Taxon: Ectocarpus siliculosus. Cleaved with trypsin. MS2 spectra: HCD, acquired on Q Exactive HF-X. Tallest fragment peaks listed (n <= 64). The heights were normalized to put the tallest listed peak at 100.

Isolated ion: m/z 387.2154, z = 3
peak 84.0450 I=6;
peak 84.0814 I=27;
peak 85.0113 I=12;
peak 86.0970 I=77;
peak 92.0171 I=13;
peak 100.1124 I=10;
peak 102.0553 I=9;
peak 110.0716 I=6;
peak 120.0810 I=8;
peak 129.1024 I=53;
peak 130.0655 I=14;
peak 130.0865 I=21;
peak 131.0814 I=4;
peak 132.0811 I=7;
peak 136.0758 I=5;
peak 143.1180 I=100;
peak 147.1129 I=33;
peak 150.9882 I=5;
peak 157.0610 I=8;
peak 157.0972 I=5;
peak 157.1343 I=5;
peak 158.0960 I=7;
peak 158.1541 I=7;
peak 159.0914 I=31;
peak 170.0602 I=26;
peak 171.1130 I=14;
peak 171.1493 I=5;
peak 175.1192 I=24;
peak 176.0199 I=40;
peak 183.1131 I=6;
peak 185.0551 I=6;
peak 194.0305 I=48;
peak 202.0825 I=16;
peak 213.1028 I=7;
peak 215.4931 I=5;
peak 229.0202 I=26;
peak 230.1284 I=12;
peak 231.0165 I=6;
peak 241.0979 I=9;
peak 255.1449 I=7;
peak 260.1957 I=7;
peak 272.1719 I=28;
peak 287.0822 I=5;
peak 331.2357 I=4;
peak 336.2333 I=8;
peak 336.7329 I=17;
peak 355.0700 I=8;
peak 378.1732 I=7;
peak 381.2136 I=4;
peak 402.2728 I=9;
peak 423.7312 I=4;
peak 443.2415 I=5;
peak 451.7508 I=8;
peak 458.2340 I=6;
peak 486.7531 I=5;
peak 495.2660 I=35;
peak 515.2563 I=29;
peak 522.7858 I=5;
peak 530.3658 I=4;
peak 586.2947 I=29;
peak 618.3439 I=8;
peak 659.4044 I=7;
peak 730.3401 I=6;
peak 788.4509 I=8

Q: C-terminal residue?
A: Lysine, symbol K.

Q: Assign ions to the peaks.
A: 84.05 immonium E-18; 84.08 immonium K-17; 86.10 immonium L/I; 102.06 immonium E; 129.10 y1-18; 130.09 y1-17; 143.12 a2; 147.11 y1; 171.11 b2; 260.20 y2; 331.24 y3; 381.21 parent-18^3; 402.27 y4; 443.24 y8-17^2; 451.75 y8^2; 486.75 y9-17^2; 495.27 y9^2; 530.37 y5; 659.40 y6; 788.45 y7

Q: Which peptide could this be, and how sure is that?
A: GLSNEEKAAIK
P(correct): 0.99